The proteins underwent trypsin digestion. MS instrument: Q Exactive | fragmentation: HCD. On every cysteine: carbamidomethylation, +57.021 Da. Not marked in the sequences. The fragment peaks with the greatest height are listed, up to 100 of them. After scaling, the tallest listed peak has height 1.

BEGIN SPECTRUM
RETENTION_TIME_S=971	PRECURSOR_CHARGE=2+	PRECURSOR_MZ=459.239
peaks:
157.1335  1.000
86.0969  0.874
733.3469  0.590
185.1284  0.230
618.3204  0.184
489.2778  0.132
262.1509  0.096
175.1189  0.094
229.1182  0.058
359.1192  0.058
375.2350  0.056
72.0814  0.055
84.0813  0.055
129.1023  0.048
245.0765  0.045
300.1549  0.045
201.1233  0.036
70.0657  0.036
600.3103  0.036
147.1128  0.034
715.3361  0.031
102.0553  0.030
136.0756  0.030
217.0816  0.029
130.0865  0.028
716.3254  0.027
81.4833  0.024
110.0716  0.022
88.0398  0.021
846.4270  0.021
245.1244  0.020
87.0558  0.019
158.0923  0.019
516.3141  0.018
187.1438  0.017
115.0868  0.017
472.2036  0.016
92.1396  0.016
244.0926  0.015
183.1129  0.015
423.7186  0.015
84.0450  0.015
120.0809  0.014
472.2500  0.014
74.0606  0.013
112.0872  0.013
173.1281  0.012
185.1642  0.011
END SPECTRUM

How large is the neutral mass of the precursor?
Result 916.463 Da; calc: (m/z − 1.00728) × 2.

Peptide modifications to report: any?
None.

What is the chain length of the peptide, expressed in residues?
It contains 8 residues.

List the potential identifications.
LADENTVR
Est. probability: 0.95
Other possibilities: none

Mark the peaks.
175.1189 -> y1; 375.2350 -> y3; 489.2778 -> y4; 618.3204 -> y5; 733.3469 -> y6; 185.1284 -> b2; 300.1549 -> b3; 158.0923 -> y1-NH3; 472.2500 -> y4-NH3; 600.3103 -> y5-H2O; 715.3361 -> y6-H2O; 716.3254 -> y6-NH3; 157.1335 -> a2; 173.1281 -> TV-CO internal; 183.1129 -> TV-H2O internal; 201.1233 -> TV internal; 217.0816 -> DE-CO internal; 244.0926 -> EN internal; 245.0765 -> DE internal; 359.1192 -> DEN internal; 72.0814 -> imm(V); 74.0606 -> imm(T); 84.0450 -> imm(E-H2O); 86.0969 -> imm(L/I); 87.0558 -> imm(N); 88.0398 -> imm(D); 102.0553 -> imm(E); 112.0872 -> imm(R-NH3)

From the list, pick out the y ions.
y1, y3, y4, y5 and y6.